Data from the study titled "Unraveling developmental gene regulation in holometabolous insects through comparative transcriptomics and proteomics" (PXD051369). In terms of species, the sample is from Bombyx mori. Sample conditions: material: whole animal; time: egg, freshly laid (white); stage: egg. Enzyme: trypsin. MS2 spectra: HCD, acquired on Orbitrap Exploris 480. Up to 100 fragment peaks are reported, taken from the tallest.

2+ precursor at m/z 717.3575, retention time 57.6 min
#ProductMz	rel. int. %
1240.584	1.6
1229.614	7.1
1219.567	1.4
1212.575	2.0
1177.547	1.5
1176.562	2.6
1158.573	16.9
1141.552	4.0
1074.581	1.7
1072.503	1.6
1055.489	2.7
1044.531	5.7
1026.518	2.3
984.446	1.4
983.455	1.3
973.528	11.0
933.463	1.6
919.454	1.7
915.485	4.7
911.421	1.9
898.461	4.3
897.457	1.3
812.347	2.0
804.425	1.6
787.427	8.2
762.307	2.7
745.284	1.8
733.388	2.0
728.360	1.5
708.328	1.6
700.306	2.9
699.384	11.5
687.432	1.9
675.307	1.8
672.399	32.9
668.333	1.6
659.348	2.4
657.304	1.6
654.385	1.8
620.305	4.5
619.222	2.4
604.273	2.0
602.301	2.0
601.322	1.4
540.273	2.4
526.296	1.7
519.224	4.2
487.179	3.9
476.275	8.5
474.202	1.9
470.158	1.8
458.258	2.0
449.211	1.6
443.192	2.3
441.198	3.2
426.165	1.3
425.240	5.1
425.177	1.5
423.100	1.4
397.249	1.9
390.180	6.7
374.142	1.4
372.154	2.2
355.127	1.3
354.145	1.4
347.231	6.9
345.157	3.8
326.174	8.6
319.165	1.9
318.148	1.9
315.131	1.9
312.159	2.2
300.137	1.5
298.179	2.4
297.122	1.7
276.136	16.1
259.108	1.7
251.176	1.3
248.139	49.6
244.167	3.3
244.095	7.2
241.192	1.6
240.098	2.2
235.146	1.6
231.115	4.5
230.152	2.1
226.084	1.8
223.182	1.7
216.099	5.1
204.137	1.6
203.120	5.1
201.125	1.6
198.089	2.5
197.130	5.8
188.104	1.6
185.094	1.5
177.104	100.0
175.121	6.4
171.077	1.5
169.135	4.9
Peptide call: [Carbamidomethyl]-FANEQDPVEVTK [probable, 85%]
PTMs: carbamidomethylation on the N-terminus
Formula: C62H96N16O23
Theoretical neutral mass: 1432.6834 Da
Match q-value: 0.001
Measured neutral mass: 1432.700 Da
Ion assignments: [(169.135, "internal PV-CO"), (177.104, "a1"), (197.130, "internal PV"), (201.125, "internal VT"), (216.099, "internal NE-CO"), (226.084, "internal NE-H2O"), (230.152, "y2-H2O"), (244.095, "internal NE"), (248.139, "a2"), (276.136, "b2"), (297.122, "internal ANE-H2O"), (312.159, "internal DPV"), (315.131, "internal ANE"), (326.174, "internal PVE"), (347.231, "y3"), (354.145, "internal NEQ-H2O"), (372.154, "internal NEQ"), (390.180, "b3"), (425.240, "internal PVEV"), (441.198, "internal DPVE"), (443.192, "internal ANEQ"), (476.275, "y4"), (487.179, "internal NEQD"), (519.224, "b4"), (654.385, "y6-H2O"), (672.399, "y6"), (745.284, "b6-NH3"), (762.307, "b6"), (787.427, "y7"), (898.461, "y8-NH3"), (915.485, "y8"), (1026.518, "y9-H2O"), (1044.531, "y9"), (1141.552, "y10-NH3"), (1158.573, "y10"), (1212.575, "y11-NH3"), (1229.614, "y11")]